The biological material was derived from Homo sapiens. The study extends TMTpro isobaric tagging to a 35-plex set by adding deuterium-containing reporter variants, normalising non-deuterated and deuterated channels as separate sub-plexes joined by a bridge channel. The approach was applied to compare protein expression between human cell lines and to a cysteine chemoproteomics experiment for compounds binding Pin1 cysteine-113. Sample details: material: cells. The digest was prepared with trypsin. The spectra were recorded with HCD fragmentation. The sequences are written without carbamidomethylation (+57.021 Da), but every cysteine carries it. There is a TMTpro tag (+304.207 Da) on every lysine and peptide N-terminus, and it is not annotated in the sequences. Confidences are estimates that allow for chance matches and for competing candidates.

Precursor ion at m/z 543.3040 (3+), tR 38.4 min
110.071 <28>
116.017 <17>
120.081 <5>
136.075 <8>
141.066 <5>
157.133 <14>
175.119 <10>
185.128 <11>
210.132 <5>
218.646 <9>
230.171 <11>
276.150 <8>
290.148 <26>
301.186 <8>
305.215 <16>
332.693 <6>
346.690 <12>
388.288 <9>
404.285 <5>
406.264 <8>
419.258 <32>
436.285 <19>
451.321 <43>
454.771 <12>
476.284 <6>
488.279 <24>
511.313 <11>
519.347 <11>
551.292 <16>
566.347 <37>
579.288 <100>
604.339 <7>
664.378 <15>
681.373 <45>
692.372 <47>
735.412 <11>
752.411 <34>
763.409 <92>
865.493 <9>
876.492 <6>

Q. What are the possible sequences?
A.
  NCLALADDK (0.99)

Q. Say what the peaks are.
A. 157.133 (int(LA-CO)) | 185.128 (int(LA)) | 305.215 (tag ion) | 419.258 (b1) | 451.321 (y1) | 551.292 (a2) | 566.347 (y2) | 579.288 (b2) | 664.378 (a3) | 681.373 (y3) | 692.372 (b3) | 735.412 (a4) | 752.411 (y4) | 763.409 (b4) | 865.493 (y5) | 876.492 (b5)

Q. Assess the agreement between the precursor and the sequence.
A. The theoretical value, m/z 543.3038, yields a relative error of +0.3 ppm.

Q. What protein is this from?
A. Core histone macro-H2A.1 (MACROH2A1, O75367), residues 293 to 301.

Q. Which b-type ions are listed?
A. b1, b2, b3, b4 and b5.